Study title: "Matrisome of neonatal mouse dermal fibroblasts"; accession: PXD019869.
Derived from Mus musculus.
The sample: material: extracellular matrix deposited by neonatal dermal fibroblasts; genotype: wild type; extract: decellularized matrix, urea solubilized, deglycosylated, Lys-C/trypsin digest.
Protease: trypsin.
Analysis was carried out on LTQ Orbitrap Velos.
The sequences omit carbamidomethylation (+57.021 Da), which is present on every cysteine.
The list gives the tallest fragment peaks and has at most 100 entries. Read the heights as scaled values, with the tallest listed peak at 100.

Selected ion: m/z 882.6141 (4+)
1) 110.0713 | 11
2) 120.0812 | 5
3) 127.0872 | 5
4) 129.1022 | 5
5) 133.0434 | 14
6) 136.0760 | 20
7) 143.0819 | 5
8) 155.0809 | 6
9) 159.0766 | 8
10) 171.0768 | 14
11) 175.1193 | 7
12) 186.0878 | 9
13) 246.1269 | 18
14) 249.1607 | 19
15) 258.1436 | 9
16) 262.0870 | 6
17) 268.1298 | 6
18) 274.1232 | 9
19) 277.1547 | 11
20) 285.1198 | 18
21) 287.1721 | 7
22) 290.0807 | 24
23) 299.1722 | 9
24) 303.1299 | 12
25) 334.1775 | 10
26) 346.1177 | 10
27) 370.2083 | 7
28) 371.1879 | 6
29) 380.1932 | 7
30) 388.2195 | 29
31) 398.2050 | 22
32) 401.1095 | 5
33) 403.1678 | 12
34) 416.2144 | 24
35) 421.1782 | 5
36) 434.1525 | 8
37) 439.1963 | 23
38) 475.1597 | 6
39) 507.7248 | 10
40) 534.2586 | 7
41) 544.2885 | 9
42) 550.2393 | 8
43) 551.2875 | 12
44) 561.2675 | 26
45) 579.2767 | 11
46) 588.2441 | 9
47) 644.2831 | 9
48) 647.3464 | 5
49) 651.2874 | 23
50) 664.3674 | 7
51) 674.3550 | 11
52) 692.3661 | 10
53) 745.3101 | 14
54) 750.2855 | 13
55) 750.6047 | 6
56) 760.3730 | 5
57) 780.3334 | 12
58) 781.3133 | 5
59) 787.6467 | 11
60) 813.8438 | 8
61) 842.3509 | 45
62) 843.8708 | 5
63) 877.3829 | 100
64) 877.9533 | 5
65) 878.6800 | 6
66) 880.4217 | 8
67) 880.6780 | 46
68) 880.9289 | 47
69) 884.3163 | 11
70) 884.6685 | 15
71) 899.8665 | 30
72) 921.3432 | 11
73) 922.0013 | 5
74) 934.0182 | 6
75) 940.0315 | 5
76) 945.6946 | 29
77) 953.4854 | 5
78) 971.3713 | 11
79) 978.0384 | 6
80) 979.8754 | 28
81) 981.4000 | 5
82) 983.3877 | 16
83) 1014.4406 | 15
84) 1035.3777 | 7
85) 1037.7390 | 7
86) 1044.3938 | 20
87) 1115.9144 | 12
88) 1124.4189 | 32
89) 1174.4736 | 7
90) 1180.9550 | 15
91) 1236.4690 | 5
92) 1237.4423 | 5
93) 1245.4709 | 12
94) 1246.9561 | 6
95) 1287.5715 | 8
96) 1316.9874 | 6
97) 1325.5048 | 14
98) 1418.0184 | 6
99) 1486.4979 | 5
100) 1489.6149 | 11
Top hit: TGSGLYLGQCELCECN[Deamidated]GHSDLCHPETGACSR via the M+1 peak
Certainty: 0.90
Alternative assignments: none
Chemical formula: C139H216N44O54S5
Bond coverage: 22 of 30
Taxon: Mus musculus
Observed mass: 3526.427 Da (M+1 peak)
What each peak is:
175.12: y1
550.24: y5
651.29: y6
780.33: y7
877.38: y8
439.20: y8^2+
1014.44: y9
507.72: y9^2+
1174.47: y10
644.28: y11^2+
1489.61: y13
745.31: y13^2+
813.84: y14^2+
842.35: y15^2+
899.87: y16^2+
979.88: y17^2+
1044.39: y18^2+
1124.42: y19^2+
1180.96: y20^2+
787.65: y20^3+
1245.47: y21^2+
945.69: y24^3+
983.39: y25^3+
1037.74: y26^3+
159.08: b2
303.13: b4
416.21: b5
579.28: b6
692.37: b7
971.37: y17-NH3^2+
1115.91: y19-NH3^2+
1236.47: y21-H2O^2+
285.12: b4-H2O
398.21: b5-H2O
561.27: b6-H2O
674.36: b7-H2O
388.22: a5
664.37: a7
186.09: internal-GQ
246.13: internal-LC-CO
249.16: internal-LY-CO
258.14: internal-SGL
262.09: internal-CE-CO
274.12: internal-LC
277.15: internal-LY
290.08: internal-CE
299.17: internal-LGQ
334.18: internal-GLY
346.12: internal-GQC
403.17: internal-CEL
475.16: internal-GQCE
110.07: H immonium
133.04: C(cam) immonium
136.08: Y immonium